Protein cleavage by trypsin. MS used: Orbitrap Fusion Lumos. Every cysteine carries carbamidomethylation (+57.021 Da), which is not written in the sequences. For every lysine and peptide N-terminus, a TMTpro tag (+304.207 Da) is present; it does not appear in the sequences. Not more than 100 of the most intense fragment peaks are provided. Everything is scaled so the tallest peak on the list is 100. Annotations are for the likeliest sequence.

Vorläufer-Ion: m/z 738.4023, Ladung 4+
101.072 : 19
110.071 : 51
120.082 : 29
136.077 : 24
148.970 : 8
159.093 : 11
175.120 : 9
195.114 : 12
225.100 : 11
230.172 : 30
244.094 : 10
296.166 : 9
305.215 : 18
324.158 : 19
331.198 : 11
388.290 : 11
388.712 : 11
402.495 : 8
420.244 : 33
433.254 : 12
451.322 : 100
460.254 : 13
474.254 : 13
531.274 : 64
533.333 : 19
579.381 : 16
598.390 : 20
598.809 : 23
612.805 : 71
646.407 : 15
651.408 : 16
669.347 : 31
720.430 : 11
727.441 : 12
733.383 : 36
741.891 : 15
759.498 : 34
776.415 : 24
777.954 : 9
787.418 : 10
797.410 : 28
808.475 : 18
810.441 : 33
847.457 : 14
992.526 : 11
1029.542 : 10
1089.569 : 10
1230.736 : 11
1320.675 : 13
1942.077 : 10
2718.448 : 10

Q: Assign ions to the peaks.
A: 101.072 is imm Q | 110.071 is imm H | 120.082 is imm F | 136.077 is imm Y | 159.093 is imm W | 195.114 is internal PP | 305.215 is tag ion | 324.158 is internal PPE | 451.322 is y1 | 474.254 is b6^2+ | 531.274 is b7^2+ | 612.805 is b8^2+ | 669.347 is b9^2+ | 733.383 is b10^2+ | 776.415 is y17^3+ | 797.410 is b11^2+ | 808.475 is y4 | 810.441 is b5 | 1320.675 is b9-NH3

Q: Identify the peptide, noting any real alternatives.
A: TFAADHNYLQQLPPEIGNWK
Certainty: confident

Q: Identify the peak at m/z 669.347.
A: m/z 669.347 is labelled b9^2+, which refers to the first 9 residues (TFAADHNYL), charge 2+.

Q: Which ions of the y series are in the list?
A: y1, y4 and y17.

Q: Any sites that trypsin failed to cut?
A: Zero.